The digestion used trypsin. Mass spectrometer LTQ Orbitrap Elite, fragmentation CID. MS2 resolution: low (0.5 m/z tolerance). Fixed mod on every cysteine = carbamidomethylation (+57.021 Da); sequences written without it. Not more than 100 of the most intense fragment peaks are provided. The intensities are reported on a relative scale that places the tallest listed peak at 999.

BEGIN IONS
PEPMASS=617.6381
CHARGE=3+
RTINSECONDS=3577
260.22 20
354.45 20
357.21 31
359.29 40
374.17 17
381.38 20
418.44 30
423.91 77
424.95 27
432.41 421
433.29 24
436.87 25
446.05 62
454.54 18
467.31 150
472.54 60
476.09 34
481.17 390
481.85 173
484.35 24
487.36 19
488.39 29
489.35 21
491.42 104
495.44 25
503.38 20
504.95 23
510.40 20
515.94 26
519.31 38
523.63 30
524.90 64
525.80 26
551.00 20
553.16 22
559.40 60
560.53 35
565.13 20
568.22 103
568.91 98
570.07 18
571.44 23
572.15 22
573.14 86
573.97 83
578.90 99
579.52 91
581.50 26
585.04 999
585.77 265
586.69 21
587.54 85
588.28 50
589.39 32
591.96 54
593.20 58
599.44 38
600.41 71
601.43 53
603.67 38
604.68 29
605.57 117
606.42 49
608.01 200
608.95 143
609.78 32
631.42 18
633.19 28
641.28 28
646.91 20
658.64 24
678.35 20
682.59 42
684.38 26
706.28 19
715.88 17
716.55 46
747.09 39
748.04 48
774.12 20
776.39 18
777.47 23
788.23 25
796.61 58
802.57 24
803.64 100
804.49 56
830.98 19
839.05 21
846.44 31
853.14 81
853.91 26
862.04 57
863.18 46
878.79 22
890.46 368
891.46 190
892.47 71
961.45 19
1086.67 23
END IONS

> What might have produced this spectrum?
RQAQS(ph)PGGVSSEVEVLK
Match confidence: 0.99
Other contenders: none

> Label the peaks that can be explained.
b7-H3PO4++ at 354.45 | b4-NH3 at 467.31 | b10-H3PO4++ at 476.09 | b9++ at 481.17 | b4 at 484.35 | y4 at 488.39 | b11++ at 568.22 | parent-H3PO4+++ at 585.04 | y5 at 587.54 | y6 at 716.55 | y7 at 803.64 | y7 isotope at 804.49 | b16++ at 853.14 | y8 at 890.46 | y8 isotope at 891.46

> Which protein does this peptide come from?
Liprin-alpha-3 (Ppfia3, P60469), residues 138 to 154.

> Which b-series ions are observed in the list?
b4, b9, b11 and b16.

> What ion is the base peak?
m/z 585.04 = parent-H3PO4+++; the whole peptide after loss of phosphoric acid.

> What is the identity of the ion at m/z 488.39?
The ion y4 gives the peak at m/z 488.39; it corresponds to the last 4 residues (EVLK), charge 1+.